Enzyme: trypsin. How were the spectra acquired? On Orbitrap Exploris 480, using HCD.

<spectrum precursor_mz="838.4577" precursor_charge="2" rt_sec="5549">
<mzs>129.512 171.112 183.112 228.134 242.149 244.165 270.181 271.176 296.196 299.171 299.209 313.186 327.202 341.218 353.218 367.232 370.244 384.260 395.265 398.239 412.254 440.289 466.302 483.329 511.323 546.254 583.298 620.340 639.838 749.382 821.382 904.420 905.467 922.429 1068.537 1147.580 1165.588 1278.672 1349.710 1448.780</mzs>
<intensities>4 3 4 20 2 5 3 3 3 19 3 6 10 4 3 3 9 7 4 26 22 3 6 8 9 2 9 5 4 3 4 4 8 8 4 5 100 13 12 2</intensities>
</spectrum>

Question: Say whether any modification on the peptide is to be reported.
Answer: Nope.

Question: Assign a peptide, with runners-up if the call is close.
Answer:
#1 GAVVALPYGVEGFATPK [99%]

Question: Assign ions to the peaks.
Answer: {"y_2 +PK": 244.165, "y_6": 620.340, "y_7 +E": 749.382, "y_9 +GV": 905.467, "y_10 +Y": 1068.537, "y_11 +P": 1165.588, "y_11++": 583.298, "y_12 +L": 1278.672, "y_12++": 639.838, "y_13 +A": 1349.710, "y_14 +V": 1448.780, "b_3 +GAV": 228.134, "b_4 +V": 327.202, "b_5 +A": 398.239, "b_6 +L": 511.323, "y_11-H2O": 1147.580, "a_4": 299.209, "a_5": 370.244, "a_6": 483.329, "internal-AV": 171.112, "internal-AVV": 270.181, "internal-AVVA": 341.218, "internal-PYGVE": 546.254}

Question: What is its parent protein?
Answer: Small ribosomal subunit protein bS1 (BT_4345, Q89ZN2, Bacteroides thetaiotaomicron), residues 487 to 503 (shared; other genes: 7).

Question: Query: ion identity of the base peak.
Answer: The peak at m/z 1165.588 belongs to y_11, i.e. the last 11 residues (PYGVEGFATPK), charge 1+.